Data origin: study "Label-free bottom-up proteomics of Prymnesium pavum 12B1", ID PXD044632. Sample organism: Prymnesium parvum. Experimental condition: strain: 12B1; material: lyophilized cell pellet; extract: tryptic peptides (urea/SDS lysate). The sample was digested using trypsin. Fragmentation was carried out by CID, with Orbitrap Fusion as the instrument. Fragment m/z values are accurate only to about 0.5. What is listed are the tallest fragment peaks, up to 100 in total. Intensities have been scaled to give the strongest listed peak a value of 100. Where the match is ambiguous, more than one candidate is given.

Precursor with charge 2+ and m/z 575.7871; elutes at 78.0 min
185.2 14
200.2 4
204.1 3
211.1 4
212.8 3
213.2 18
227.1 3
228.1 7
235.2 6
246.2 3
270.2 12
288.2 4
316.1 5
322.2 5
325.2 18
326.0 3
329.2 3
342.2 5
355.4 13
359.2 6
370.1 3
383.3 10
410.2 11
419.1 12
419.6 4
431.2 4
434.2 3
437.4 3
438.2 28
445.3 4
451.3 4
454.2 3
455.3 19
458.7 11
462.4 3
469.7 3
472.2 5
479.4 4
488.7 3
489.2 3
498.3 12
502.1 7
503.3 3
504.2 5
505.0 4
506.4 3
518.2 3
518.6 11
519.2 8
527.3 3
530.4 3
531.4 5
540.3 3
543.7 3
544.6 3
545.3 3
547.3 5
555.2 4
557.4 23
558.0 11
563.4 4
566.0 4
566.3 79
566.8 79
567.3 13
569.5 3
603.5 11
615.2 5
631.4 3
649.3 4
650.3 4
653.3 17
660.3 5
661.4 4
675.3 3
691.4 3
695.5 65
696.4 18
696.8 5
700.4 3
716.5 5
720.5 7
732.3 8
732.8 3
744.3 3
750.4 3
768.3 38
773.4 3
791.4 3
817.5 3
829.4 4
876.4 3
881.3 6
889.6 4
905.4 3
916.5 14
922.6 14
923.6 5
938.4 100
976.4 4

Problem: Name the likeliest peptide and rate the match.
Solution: LVGLDSDEFR (firm, 99%)

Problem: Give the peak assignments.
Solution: 185.2 is a2; 213.2 is b2; 270.2 is b3; 322.2 is y2; 355.4 is a4; 383.3 is b4; 434.2 is y3-NH3; 451.3 is y3; 498.3 is b5; 519.2 is y9++; 557.4 is a6; 566.3 is y4; 566.8 is precursor-H2O++; 653.3 is y5; 700.4 is b7; 768.3 is y6; 829.4 is b8; 881.3 is y7; 938.4 is y8; 976.4 is b9

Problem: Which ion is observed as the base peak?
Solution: The peak at m/z 938.4 is the ion y8, which here means the last 8 residues (GLDSDEFR), charge 1+.